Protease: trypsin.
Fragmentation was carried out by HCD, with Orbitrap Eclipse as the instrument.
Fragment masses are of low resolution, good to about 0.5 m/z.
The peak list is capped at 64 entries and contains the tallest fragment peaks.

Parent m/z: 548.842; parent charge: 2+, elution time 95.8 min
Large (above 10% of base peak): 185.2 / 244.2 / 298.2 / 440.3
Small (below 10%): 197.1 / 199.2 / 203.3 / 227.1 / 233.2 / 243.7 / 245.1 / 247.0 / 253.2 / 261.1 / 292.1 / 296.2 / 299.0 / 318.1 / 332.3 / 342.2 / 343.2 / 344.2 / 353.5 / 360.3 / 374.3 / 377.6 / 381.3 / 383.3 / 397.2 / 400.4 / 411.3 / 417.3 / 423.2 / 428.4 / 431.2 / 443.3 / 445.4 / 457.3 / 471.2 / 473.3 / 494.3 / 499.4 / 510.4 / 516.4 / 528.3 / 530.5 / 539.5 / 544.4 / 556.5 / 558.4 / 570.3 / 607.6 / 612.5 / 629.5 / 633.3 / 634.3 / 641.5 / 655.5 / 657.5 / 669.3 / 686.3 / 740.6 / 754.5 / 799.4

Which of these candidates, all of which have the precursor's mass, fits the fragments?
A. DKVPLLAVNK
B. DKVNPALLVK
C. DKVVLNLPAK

Answer: A, DKVPLLAVNK.

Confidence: high
Fragment matches:
mz,ion
261.1,y2
360.3,y3
431.2,y4
544.4,y5
657.5,y6
754.5,y7
244.2,b2
440.3,b4
227.1,b2-NH3